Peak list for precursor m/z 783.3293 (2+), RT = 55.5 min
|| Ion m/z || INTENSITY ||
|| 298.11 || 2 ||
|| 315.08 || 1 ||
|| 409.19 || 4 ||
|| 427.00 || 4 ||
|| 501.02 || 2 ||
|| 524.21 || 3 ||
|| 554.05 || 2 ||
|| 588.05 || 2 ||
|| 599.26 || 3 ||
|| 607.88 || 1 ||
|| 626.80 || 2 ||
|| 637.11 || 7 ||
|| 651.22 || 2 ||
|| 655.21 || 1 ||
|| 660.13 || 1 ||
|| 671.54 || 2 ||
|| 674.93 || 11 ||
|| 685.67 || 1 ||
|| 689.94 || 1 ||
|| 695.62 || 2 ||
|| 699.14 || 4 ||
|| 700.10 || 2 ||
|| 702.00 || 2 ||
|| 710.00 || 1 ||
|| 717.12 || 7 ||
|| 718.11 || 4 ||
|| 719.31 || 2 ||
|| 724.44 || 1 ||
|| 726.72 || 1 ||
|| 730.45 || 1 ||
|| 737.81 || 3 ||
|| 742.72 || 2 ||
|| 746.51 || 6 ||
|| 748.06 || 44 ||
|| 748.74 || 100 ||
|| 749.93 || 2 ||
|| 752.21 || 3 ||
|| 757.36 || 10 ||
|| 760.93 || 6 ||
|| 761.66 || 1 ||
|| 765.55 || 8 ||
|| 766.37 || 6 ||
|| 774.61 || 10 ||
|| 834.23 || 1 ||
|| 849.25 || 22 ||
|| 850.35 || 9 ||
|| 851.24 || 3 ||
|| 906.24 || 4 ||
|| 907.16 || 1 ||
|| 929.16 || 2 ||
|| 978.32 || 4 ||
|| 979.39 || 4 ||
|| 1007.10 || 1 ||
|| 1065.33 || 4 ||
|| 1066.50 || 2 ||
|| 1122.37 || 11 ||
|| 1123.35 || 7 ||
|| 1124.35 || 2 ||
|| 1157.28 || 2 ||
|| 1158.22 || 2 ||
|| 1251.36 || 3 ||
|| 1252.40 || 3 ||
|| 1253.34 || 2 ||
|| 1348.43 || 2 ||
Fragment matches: {"409.19": "y3", "524.21": "y4", "637.11": "y5", "752.21": "y6", "849.25": "y7", "978.32": "y8", "1065.33": "y9", "1122.37": "y10", "1251.36": "y11", "674.93": "y12(2+)", "717.12": "b6", "929.16": "b8", "1157.28": "b10", "427.00": "b3-17", "699.14": "b6-18", "718.11": "b6 M+1", "850.35": "y7 M+1", "1066.50": "y9 M+1", "1123.35": "y10 M+1"}
What it could be:
* (cam)-C(cam)PEGSEPDLDAYR	0.90
Monoisotopic mass: 1564.6464 Da
Precursor mass error: -1.5 ppm
Intensity explained: 30%
Bond coverage: 10 of 12
From protein: Uncharacterized protein (PMACD_LOCUS7006, A0A821S3K4)
Stretches of unproven order: A11-R13

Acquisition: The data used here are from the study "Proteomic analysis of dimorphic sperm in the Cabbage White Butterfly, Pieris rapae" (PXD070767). The sample was prepared from Pieris rapae rapae. The protease used was trypsin. Acquisition: CID on Orbitrap Fusion Lumos. MS2 resolution: low (0.5 m/z tolerance).